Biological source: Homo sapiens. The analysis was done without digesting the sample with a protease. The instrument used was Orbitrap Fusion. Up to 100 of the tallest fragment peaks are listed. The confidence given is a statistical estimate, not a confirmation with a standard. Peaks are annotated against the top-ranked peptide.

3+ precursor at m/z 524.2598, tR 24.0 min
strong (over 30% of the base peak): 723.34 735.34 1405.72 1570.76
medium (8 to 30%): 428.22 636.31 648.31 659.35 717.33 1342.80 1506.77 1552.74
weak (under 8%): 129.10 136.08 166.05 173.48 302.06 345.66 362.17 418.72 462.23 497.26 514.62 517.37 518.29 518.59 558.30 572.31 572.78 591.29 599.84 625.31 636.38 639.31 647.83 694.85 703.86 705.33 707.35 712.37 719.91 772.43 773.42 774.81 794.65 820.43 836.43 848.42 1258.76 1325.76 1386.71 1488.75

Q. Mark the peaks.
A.
- imm(Y), 136.08
- y1, 166.05
- y6²⁺, 362.17
- y7²⁺, 418.72
- b4, 428.22
- y8²⁺, 462.23
- prec-NH3³⁺, 518.59
- y5-CH4SO, 572.31
- b5, 591.29
- y5, 636.31
- b12²⁺, 639.31
- b6, 648.31
- y6-CH4SO, 659.35
- b13-NH3²⁺, 694.85
- y6-H2O, 705.33
- a7, 707.35
- b7-H2O, 717.33
- y6, 723.34
- b7, 735.34
- y7-CH4SO, 772.43
- a8, 820.43
- y7, 836.43
- b8, 848.42
- b13, 1405.72
- prec, 1570.76

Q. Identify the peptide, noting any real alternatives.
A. RVGDYGSLSGREKM(ox) - secure, 99%

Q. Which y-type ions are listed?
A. y1, y5, y6, y7 and y8.

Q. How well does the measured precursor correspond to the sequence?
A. Since the calculated m/z is 524.2596, the error works out to +0.4 ppm.

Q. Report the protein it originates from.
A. Cathepsin Z (CTSZ, Q9UBR2), residues 189 to 202.

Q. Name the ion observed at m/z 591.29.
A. At m/z 591.29: b5, corresponding to the first 5 residues (RVGDY), charge 1+.